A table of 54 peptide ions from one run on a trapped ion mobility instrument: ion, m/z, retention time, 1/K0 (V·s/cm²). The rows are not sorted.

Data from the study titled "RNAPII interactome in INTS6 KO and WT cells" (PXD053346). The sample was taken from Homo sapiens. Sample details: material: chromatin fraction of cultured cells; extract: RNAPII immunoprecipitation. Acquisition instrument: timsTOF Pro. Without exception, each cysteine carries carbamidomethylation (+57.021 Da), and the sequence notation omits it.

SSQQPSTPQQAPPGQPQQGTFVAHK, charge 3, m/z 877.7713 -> 1/K0 0.947, RT 14.2 min
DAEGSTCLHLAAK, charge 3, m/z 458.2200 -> 1/K0 0.746, RT 14.6 min
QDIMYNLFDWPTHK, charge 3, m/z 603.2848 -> 1/K0 0.845, RT 38.2 min
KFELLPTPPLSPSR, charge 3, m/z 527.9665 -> 1/K0 0.784, RT 30.6 min
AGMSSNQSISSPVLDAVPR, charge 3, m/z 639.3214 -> 1/K0 0.911, RT 28.2 min
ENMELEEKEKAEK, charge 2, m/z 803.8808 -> 1/K0 0.989, RT 8.6 min
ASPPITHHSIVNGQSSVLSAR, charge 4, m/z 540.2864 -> 1/K0 0.848, RT 16.5 min
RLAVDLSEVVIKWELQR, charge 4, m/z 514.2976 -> 1/K0 0.793, RT 38.2 min
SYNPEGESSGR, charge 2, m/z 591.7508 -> 1/K0 0.846, RT 8.0 min
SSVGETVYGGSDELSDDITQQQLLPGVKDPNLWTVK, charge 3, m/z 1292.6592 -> 1/K0 1.125, RT 38.0 min
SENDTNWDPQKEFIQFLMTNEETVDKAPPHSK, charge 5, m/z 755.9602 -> 1/K0 0.903, RT 41.0 min
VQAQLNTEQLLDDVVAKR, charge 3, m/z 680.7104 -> 1/K0 0.910, RT 33.7 min
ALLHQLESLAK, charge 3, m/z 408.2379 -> 1/K0 0.768, RT 25.8 min
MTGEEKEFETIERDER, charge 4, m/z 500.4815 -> 1/K0 0.791, RT 18.7 min
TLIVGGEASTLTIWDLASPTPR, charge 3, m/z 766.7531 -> 1/K0 1.009, RT 42.6 min
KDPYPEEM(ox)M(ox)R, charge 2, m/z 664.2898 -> 1/K0 0.900, RT 8.2 min
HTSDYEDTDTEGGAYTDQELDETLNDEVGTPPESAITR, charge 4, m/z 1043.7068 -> 1/K0 0.982, RT 30.0 min
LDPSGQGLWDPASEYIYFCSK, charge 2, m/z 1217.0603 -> 1/K0 1.250, RT 41.2 min
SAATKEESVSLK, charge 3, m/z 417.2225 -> 1/K0 0.740, RT 9.4 min
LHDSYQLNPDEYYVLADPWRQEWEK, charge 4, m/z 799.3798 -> 1/K0 0.978, RT 36.2 min
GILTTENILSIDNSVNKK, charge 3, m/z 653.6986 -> 1/K0 0.907, RT 30.1 min
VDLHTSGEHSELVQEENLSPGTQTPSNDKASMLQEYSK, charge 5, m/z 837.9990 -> 1/K0 0.996, RT 23.0 min
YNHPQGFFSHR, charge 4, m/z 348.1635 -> 1/K0 0.700, RT 13.2 min
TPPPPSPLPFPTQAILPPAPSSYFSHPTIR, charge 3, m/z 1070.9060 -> 1/K0 1.145, RT 41.7 min
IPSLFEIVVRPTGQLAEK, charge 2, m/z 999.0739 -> 1/K0 1.173, RT 38.5 min
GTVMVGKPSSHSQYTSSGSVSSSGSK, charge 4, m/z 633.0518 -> 1/K0 0.880, RT 10.5 min
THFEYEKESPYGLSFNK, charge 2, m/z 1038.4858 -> 1/K0 1.170, RT 21.7 min
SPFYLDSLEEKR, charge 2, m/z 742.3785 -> 1/K0 1.031, RT 25.7 min
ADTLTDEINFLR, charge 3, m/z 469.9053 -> 1/K0 0.786, RT 35.0 min
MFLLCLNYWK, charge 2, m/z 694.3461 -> 1/K0 0.981, RT 42.4 min
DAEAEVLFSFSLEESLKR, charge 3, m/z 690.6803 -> 1/K0 0.960, RT 41.9 min
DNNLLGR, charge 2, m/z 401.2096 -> 1/K0 0.752, RT 14.8 min
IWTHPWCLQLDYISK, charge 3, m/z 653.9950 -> 1/K0 0.820, RT 34.5 min
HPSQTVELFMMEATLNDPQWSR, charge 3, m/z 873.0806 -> 1/K0 0.935, RT 40.2 min
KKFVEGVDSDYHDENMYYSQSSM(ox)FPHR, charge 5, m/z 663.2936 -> 1/K0 0.912, RT 19.0 min
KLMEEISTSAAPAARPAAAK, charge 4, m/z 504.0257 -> 1/K0 0.857, RT 15.8 min
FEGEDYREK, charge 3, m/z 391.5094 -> 1/K0 0.705, RT 9.3 min
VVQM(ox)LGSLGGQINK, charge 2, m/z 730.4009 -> 1/K0 0.974, RT 21.1 min
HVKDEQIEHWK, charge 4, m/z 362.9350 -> 1/K0 0.693, RT 9.3 min
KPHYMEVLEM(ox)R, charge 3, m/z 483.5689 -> 1/K0 0.757, RT 16.7 min
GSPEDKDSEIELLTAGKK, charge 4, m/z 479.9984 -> 1/K0 0.753, RT 19.9 min
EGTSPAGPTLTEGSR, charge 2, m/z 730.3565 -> 1/K0 0.943, RT 13.8 min
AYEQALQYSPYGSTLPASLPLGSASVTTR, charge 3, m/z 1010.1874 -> 1/K0 1.046, RT 37.1 min
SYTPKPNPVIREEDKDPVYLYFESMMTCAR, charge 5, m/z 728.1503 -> 1/K0 0.966, RT 36.9 min
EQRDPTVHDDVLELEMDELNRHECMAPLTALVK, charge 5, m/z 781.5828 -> 1/K0 0.976, RT 36.4 min
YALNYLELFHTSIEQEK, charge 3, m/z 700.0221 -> 1/K0 0.905, RT 37.6 min
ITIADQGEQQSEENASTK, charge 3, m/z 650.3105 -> 1/K0 0.852, RT 13.6 min
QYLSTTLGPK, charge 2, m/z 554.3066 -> 1/K0 0.870, RT 19.0 min
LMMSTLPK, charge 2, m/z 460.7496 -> 1/K0 0.792, RT 21.2 min
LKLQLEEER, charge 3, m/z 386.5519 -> 1/K0 0.728, RT 17.7 min
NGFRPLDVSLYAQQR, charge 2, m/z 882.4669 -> 1/K0 1.067, RT 27.7 min
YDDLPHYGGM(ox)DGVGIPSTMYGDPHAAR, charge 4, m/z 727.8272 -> 1/K0 0.923, RT 26.2 min
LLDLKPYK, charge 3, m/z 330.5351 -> 1/K0 0.700, RT 19.6 min
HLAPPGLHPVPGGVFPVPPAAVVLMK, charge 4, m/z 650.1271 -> 1/K0 1.010, RT 39.0 min